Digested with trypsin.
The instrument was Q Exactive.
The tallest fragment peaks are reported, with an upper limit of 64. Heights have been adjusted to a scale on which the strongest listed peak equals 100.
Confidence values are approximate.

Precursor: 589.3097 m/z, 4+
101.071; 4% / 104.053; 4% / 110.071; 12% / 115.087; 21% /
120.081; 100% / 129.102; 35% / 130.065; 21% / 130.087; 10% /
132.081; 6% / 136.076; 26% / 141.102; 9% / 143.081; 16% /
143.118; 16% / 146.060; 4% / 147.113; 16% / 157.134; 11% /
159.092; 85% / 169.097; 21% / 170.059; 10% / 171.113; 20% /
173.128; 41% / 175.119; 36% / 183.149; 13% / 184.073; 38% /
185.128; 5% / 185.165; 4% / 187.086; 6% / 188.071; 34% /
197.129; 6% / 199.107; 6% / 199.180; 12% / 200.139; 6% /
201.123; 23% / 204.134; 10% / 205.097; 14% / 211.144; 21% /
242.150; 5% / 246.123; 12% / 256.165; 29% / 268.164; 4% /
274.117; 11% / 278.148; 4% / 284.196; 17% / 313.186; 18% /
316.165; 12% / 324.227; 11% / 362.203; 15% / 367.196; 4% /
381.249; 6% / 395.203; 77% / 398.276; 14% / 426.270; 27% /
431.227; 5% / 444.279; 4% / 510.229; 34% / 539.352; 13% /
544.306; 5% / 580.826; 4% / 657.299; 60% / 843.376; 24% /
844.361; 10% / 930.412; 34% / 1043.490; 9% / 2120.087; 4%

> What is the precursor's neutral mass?
The neutral mass is 2353.210 Da, from (m/z − 1.00728) × 4.

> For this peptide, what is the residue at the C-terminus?
Arginine, symbol R.

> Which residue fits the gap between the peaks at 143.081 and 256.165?
The match is leucine or isoleucine (L/I): gap 113.084, residue mass 113.084.

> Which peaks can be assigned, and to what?
175.119 (y1 +R), 395.203 (y3 +GY), 510.229 (y4 +D), 657.299 (y5 +F), 843.376 (y6 +W), 930.412 (y7 +S), 1043.490 (y8 +L), 143.081 (b2 +AA), 256.165 (b3 +L), 426.270 (b5 +LG), 539.352 (b6 +L), 115.087 (a2), 398.276 (a5), 141.102 (int(PA-CO)), 143.118 (int(LG-CO)), 157.134 (int(AL-CO)), 169.097 (int(PA)), 171.113 (int(LG)), 173.128 (int(LS-CO)), 183.149 (int(LP-CO)), 185.128 (int(AL)), 199.107 (int(PT)), 201.123 (int(LS)), 211.144 (int(LP)), 246.123 (int(SW-CO)), 268.164 (int(GLP)), 274.117 (int(SW)), 284.196 (int(LLG)), 316.165 (int(PAF)), 367.196 (int(PTPA)), 381.249 (int(LGLP)), 120.081 (immonium F), 136.076 (immonium Y), 159.092 (immonium W)

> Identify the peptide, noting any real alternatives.
1. AALLGLPTPAFSTALSWFDGYR - very strong, 99%